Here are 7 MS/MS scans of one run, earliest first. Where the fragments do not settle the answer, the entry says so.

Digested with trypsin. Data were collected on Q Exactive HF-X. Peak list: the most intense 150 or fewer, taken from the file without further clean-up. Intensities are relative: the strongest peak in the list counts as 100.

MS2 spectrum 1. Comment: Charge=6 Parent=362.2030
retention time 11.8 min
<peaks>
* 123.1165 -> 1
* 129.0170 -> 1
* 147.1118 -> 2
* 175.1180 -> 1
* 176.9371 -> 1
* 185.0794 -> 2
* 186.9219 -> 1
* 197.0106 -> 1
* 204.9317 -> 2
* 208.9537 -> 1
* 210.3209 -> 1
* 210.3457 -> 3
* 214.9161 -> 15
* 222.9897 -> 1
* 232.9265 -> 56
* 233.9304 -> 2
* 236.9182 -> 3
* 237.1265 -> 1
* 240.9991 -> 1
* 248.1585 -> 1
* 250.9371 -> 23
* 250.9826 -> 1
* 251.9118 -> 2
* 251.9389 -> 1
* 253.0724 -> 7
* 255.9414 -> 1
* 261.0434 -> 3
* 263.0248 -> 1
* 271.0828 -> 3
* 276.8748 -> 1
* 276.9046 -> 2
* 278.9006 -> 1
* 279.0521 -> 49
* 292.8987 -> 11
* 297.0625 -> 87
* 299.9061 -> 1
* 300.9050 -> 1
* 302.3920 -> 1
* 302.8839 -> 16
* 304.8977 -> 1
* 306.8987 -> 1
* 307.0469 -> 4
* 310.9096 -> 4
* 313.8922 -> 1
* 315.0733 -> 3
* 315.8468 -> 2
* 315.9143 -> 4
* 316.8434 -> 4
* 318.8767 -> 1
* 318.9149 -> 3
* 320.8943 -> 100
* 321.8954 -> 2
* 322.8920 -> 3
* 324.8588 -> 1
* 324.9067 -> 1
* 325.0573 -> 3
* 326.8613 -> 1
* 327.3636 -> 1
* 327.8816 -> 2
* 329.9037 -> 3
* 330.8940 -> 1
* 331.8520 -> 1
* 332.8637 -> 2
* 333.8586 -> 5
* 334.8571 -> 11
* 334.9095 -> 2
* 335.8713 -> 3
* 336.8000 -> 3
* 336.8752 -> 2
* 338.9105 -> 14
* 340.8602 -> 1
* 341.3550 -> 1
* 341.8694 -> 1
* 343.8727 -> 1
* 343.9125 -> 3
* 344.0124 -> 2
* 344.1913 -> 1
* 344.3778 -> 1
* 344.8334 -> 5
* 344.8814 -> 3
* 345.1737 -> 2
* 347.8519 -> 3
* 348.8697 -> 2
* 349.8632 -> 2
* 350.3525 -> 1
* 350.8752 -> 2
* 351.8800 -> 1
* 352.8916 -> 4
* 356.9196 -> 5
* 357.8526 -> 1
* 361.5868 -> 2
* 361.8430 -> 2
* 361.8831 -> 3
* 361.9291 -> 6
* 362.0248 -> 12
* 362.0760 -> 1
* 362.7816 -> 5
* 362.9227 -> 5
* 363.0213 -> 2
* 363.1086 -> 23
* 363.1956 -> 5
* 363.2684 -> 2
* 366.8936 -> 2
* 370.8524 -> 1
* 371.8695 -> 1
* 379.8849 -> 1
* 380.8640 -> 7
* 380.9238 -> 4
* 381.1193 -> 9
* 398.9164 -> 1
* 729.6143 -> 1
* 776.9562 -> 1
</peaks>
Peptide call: unassigned

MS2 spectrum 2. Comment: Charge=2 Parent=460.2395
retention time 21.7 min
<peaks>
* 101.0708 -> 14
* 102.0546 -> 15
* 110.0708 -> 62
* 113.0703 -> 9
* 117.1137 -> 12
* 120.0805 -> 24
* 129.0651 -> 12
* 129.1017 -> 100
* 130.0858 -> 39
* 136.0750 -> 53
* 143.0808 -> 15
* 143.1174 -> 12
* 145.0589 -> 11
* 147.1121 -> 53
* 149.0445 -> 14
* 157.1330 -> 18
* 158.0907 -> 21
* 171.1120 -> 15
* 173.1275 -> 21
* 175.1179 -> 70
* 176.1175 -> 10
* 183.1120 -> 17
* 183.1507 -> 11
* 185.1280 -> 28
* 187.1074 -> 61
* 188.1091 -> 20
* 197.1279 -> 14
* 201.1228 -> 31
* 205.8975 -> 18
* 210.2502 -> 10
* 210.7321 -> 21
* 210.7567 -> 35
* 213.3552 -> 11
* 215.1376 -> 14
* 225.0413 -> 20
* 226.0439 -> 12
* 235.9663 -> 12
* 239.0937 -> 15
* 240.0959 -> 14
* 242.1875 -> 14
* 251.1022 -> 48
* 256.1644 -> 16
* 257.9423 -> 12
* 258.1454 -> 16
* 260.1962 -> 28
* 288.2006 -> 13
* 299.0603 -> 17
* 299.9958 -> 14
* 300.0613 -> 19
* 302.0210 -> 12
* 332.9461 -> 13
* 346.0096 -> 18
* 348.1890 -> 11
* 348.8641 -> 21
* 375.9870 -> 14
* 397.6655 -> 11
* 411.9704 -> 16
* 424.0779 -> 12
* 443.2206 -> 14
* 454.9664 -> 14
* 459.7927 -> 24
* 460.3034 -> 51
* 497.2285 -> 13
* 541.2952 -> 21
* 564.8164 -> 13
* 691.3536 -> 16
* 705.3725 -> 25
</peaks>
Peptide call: no peptide assigned

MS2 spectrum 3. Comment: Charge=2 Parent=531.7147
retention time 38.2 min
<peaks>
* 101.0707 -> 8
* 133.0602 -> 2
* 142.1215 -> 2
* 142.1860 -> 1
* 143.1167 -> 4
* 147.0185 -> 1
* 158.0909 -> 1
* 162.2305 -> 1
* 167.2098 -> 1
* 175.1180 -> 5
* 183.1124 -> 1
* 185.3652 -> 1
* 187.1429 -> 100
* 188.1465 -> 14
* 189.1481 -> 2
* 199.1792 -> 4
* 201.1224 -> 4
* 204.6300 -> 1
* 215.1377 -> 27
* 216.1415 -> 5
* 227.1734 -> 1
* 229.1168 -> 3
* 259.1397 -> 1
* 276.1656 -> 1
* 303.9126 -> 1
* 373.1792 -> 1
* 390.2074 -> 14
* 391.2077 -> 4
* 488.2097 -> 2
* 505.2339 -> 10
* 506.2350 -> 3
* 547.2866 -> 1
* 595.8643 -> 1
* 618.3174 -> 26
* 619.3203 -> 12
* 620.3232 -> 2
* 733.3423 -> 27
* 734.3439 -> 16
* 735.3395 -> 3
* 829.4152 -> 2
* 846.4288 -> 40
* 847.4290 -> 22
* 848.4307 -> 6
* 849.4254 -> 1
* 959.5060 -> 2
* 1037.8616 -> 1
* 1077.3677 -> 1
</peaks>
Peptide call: unknown
Some peaks fit a peptide that may have been co-isolated: TLLDIDNTR, charge 2, m/z 530.79; its peaks: 175.1180 [y1] | 215.1377 [b2] | 276.1656 [y2] | 390.2074 [y3] | 505.2339 [y4] | 618.3174 [y5] | 733.3423 [y6] | 846.4288 [y7]

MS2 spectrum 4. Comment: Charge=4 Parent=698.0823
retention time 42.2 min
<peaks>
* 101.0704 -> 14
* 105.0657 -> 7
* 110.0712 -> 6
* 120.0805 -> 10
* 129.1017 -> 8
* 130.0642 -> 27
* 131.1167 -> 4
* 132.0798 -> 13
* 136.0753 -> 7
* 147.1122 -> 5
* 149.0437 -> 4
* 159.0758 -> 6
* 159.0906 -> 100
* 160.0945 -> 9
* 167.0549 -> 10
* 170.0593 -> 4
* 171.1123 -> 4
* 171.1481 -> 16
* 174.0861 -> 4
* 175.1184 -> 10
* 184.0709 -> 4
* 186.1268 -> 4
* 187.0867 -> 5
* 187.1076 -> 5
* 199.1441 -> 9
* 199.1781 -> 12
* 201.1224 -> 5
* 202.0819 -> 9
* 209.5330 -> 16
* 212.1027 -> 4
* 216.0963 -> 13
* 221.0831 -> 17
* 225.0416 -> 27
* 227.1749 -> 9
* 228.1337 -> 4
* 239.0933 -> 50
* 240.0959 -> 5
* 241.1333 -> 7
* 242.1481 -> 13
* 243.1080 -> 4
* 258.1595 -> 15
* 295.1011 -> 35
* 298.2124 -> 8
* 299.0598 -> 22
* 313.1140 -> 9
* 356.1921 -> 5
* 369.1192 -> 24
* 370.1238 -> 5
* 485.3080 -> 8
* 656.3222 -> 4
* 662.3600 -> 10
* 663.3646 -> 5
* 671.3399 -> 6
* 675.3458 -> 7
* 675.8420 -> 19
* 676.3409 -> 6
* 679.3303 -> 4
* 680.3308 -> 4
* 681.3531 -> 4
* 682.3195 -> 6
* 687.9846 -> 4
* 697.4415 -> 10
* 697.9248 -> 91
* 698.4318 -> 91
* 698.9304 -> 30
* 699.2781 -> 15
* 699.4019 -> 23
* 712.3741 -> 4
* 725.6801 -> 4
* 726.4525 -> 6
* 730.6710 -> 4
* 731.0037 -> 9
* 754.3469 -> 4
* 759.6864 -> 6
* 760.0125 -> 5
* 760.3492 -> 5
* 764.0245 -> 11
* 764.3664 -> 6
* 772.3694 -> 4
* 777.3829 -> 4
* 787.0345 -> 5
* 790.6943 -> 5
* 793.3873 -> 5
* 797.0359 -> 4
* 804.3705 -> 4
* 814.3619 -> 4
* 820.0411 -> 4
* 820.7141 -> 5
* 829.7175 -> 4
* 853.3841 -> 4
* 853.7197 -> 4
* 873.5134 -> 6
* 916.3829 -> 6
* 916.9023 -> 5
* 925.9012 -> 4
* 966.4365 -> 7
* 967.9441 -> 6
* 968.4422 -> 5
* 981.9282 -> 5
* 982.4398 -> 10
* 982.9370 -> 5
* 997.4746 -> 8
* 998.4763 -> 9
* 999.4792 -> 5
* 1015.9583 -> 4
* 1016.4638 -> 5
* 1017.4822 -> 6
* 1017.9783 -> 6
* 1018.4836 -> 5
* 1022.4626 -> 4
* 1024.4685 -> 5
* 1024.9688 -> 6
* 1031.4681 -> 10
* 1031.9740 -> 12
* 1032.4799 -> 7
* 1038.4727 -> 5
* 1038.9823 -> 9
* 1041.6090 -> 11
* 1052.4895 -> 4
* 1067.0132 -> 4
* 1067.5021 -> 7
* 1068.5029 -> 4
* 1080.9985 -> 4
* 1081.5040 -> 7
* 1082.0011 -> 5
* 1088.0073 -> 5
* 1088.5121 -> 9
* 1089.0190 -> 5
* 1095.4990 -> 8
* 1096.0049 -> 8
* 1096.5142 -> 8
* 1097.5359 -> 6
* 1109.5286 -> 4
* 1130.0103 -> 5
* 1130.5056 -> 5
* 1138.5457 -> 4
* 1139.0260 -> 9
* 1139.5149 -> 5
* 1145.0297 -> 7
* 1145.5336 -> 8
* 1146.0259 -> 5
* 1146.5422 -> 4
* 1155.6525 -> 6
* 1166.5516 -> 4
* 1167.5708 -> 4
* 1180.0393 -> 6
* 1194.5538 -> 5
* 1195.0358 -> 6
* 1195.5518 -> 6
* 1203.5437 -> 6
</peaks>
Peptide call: no confident match

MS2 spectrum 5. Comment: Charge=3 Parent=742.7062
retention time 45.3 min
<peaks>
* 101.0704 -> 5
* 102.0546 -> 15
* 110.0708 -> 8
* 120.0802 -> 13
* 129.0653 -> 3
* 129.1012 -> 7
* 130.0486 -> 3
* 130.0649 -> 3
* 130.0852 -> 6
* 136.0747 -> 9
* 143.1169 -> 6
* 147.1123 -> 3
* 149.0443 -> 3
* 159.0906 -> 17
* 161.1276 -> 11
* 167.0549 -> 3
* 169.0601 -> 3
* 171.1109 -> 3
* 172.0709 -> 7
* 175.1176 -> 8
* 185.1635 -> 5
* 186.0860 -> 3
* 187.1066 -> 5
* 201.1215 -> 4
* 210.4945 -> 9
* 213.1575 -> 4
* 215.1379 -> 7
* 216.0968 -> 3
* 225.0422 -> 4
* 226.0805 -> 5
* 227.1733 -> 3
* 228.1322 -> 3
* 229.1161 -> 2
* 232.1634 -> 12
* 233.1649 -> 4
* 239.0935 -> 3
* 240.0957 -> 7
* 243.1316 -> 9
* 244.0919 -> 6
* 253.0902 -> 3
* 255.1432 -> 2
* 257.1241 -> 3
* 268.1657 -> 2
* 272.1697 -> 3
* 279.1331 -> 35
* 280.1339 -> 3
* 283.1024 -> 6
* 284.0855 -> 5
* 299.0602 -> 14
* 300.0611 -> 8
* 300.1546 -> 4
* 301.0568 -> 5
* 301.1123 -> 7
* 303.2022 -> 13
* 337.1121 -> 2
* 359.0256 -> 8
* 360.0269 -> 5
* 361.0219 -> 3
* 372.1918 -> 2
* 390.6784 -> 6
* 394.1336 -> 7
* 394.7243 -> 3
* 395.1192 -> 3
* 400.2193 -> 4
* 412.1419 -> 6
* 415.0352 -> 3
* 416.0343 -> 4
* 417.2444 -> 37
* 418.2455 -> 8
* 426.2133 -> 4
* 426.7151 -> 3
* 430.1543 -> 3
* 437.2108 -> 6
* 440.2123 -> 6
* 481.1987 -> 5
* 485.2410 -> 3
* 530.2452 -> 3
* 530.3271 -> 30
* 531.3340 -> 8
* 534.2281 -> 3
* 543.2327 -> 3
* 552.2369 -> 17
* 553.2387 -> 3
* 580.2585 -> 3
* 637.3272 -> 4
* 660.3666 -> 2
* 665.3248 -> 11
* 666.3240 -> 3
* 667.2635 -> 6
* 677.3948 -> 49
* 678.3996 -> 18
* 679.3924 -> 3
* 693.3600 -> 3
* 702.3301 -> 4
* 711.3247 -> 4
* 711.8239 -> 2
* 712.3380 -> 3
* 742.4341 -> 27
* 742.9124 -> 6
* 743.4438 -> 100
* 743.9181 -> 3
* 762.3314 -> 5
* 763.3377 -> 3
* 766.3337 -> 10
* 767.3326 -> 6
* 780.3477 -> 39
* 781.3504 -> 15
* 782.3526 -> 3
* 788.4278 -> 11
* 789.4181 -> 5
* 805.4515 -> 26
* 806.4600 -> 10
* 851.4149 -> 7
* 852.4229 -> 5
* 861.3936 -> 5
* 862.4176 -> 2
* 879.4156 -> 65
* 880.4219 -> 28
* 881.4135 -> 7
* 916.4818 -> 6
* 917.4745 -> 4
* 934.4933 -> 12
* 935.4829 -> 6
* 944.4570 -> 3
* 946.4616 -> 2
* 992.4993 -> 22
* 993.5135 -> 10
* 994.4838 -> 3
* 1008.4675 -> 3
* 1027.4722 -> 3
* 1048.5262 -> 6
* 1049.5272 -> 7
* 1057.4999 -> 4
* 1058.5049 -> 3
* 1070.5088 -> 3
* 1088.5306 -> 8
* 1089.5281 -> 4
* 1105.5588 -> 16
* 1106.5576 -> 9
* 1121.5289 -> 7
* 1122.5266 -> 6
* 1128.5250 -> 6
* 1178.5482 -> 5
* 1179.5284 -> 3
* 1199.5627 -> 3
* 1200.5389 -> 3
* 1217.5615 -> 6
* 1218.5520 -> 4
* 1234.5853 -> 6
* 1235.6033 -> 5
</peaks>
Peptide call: not identified

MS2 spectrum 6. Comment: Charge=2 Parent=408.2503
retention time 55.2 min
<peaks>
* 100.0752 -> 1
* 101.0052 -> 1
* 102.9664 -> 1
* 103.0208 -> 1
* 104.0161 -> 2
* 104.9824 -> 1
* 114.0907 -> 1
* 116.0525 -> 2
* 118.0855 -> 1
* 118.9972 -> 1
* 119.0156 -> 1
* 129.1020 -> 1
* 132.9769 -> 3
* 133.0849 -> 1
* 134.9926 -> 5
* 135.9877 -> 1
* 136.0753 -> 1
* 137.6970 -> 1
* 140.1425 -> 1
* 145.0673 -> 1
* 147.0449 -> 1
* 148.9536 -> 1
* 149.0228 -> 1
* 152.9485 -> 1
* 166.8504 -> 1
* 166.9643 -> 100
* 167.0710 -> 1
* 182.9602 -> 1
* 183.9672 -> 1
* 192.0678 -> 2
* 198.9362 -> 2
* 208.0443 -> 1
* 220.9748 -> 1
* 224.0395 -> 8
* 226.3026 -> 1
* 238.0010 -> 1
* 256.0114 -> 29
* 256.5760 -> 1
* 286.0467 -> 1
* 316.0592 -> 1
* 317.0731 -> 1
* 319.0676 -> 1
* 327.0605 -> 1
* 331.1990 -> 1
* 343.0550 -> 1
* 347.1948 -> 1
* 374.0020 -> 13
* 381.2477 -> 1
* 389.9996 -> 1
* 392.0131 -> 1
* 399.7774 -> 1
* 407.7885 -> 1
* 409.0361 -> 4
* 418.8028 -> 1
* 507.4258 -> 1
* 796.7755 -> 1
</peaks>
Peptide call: no peptide assigned

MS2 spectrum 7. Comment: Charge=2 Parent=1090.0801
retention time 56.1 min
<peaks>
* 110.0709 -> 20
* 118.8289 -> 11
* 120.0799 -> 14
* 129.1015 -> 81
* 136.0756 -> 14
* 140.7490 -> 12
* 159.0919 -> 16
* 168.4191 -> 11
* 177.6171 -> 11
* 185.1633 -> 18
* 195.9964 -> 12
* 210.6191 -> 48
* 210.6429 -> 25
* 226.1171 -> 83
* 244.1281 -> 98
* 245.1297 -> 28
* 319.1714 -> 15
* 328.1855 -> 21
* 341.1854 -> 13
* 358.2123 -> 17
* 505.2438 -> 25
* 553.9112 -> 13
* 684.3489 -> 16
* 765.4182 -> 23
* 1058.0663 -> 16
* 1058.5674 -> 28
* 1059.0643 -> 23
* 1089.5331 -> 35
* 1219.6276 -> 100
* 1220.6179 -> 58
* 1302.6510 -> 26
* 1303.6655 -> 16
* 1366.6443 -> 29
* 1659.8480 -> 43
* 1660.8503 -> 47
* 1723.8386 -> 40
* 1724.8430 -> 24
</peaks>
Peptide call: not identified